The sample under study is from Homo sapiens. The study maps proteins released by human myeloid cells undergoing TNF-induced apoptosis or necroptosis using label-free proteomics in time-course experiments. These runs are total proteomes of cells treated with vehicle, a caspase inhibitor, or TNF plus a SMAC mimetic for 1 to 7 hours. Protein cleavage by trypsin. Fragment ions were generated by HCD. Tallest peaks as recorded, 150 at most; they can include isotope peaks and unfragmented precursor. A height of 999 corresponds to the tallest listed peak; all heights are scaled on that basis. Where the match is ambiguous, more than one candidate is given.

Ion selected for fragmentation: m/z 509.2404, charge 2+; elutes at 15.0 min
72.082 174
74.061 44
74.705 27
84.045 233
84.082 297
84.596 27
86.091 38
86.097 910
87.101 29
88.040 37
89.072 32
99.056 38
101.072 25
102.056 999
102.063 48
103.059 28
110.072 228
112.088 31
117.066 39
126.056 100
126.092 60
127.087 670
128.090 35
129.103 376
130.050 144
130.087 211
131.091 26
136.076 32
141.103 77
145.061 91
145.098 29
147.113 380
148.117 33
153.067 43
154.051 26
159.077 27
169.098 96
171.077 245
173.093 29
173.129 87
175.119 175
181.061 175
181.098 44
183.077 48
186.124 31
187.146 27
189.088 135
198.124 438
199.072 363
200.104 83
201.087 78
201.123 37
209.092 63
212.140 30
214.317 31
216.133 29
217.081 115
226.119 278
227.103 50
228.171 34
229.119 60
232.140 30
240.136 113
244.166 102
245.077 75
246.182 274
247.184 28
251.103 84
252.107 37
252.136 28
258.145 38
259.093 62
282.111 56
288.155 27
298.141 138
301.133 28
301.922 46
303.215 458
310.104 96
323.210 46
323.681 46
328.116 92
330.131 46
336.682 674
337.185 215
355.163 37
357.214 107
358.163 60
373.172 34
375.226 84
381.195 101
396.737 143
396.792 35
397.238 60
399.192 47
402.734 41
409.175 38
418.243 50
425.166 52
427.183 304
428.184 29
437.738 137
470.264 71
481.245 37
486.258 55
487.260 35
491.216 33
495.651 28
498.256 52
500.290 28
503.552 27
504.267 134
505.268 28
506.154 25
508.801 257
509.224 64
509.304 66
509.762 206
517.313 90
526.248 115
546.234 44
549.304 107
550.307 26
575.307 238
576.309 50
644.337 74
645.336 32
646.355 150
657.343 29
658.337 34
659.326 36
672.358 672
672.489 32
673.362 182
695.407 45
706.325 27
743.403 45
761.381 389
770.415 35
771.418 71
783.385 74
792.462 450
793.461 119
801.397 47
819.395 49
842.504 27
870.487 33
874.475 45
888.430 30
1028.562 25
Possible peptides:
* ESEPAEEVK | 99%
Modifications: none
Chemical formula: C42H68N10O19
Calculated monoisotopic mass: 1016.4662 Da
Mass error: +0.0 ppm
Intensity explained: 41%
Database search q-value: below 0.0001
Protein match: DNA polymerase alpha catalytic subunit (POLA1, P09884)
Protein's organism: Homo sapiens
Precursor neutral mass: 1016.466 Da
Order not shown by the fragments: none
Interpreted peaks:
72.082	imm V
84.045	imm E-H2O
84.082	imm K-NH3
102.056	a1
103.059	a1 isotope
129.103	y1-H2O
130.087	y1-NH3
131.091	y1-NH3 isotope
147.113	y1
148.117	y1 isotope
189.088	a2
199.072	b2-H2O
217.081	b2
228.171	y2-H2O
246.182	y2
247.184	y2 isotope
288.155	y5++
298.141	int(EPA)
328.116	b3-H2O
330.131	int(AEE)
336.682	y6++
337.185	y6++ isotope
357.214	y3-H2O
358.163	int(EEV)
375.226	y3
425.166	b4-H2O
427.183	int(EPAE)
428.184	int(EPAE) isotope
486.258	y4-H2O
487.260	y4-H2O isotope
504.267	y4
505.268	y4 isotope
575.307	y5
576.309	y5 isotope
672.358	y6
673.362	y6 isotope
783.385	y7-H2O
801.397	y7
888.430	y8